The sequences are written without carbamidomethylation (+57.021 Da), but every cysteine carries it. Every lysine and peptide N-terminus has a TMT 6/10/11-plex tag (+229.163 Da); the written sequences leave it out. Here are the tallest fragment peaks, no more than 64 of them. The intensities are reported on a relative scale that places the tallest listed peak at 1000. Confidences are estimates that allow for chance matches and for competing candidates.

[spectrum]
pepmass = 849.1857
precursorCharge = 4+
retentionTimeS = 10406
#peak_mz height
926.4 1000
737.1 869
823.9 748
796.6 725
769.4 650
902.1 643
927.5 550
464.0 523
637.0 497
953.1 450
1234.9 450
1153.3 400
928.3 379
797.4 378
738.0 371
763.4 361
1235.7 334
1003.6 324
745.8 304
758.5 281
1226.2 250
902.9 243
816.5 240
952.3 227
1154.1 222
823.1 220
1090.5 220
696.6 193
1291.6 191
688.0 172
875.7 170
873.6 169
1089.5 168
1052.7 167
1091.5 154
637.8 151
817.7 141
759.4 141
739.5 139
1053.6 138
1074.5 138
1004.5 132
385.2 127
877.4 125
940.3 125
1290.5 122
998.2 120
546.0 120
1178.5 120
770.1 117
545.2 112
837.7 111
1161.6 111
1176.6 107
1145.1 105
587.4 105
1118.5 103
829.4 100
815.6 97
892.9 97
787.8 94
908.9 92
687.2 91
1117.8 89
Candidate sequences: {"ASNGMEASITVTVTGTQGAN(deam)LAYPAGSTQPIR": "40%", "ASNGMEASITVTVTGTQ(deam)GANLAYPAGSTQPIR": "30%", "ASNGMEASITVTVTGTQGANLAYPAGSTQ(deam)PIR": "5%", "ASN(deam)GMEASITVTVTGTQGANLAYPAGSTQPIR": "5%"}
Interpreted peaks for the first candidate: y3 (385.2) | y9++ (464.0) | y7 (758.5) | y7 isotope (759.4) | y16++ (823.1) | y8 (829.4) | y17++ (873.6) | b16++ (875.7) | y18++ (902.1) | y9 (926.4) | y9 isotope (927.5) | b19++ (1003.6) | y21++ (1052.7) | y10 (1089.5) | b9 (1090.5) | b9 isotope (1091.5) | b21++ (1117.8) | b22++ (1153.3) | b23++ (1234.9) | b11 (1290.5)

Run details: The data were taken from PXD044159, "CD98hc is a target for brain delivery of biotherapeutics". The analysed material came from Homo sapiens. The enzyme used for digestion was trypsin. MS/MS on Orbitrap Fusion, fragmentation by CID. Expect fragment mass errors of up to 0.5 m/z.